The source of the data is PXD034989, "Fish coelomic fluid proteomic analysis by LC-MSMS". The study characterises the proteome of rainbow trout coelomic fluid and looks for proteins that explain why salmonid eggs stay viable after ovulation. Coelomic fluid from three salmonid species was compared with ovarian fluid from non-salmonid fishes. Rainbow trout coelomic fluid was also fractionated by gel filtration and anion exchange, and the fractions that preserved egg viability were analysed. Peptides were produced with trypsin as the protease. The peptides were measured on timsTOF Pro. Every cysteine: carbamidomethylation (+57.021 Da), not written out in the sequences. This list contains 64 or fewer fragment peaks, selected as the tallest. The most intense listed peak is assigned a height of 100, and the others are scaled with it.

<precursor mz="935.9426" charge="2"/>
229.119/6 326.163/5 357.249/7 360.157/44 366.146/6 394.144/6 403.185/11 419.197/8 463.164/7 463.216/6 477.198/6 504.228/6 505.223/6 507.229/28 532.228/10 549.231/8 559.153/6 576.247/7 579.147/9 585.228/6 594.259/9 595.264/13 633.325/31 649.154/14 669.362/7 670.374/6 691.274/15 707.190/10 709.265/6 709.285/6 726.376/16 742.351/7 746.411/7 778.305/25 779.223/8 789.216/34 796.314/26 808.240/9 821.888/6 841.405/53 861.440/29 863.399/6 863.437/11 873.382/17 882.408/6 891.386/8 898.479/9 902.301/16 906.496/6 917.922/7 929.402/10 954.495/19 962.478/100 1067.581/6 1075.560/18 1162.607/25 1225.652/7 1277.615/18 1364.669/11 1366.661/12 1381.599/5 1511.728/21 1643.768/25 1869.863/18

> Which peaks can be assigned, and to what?
y3 at 357.249; y5 at 633.325; y6 at 746.411; y7 at 861.440; y8 at 962.478; y9 at 1075.560; y10 at 1162.607; y11 at 1277.615; y12 at 1364.669; y13 at 1511.728; y14(2+) at 821.888; b2 at 229.119; b3 at 360.157; b4 at 507.229; b5 at 594.259; b6 at 709.285; b7 at 796.314; b5-H2O at 576.247; b6-H2O at 691.274; b7-H2O at 778.305; b8-H2O at 891.386; internal MFS at 366.146; internal SDSI at 403.185; internal TDLM[+15.9949] at 477.198

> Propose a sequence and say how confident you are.
DLMFSDSITDLM[+15.9949]ELPK, 99%

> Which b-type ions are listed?
b2, b3, b4, b5, b6 and b7.

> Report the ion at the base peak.
The peak at m/z 962.478 is assigned to y8, which represents the last 8 residues (TDLMELPK), charge 1+.

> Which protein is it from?
Serotransferrin (tfa, A0A6P6R1R1, Carassius auratus), residues 290 to 305 (other genes whose proteins hold it: 10).

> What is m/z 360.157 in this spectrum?
The peak at m/z 360.157 is assigned to b3, which represents the first 3 residues (DLM), charge 1+.